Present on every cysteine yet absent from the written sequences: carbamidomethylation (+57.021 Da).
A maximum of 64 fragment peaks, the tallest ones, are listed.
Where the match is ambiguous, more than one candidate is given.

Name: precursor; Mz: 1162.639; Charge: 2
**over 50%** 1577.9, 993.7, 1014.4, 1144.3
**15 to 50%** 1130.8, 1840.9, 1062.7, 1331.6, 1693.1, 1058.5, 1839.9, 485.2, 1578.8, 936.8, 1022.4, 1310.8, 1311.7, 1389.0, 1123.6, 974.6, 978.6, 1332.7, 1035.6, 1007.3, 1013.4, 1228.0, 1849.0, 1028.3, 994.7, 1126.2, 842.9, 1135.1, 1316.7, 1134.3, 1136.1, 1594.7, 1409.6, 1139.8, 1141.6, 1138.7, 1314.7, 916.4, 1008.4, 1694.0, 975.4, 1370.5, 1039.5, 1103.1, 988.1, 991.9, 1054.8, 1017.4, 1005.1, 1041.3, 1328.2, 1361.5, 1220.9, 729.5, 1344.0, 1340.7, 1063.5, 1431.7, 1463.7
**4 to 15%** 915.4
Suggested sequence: SFAAVGVDPAVM[+15.9949]GIGPAVAIPAAVK
Estimated probability: 90%
PTMs: oxidation on M12; Monoisotopic mass: 2323.2610 Da; Explained intensity: 45%; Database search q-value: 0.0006
Peak labels:
y5: 485.2
b8-H2O: 729.5
b10: 915.4
y10: 936.8
y21++: 974.6
y11: 993.7
y11 isotope: 994.7
b11: 1014.4
y14: 1310.8
y14 isotope: 1311.7
b14: 1331.6
b14 isotope: 1332.7
b15: 1389.0
y15: 1409.6
y17: 1577.9
y17 isotope: 1578.8
y18: 1693.1
y18 isotope: 1694.0
b20: 1839.9
b20 isotope: 1840.9
y20: 1849.0

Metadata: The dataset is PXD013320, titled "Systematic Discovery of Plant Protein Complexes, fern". Sample source (organism): Ceratopteris richardii. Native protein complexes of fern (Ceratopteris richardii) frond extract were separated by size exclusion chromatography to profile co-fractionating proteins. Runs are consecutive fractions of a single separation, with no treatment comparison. Proteins were subjected to digestion with trypsin. Analysis was carried out on Orbitrap Fusion. Expect fragment mass errors of up to 0.5 m/z.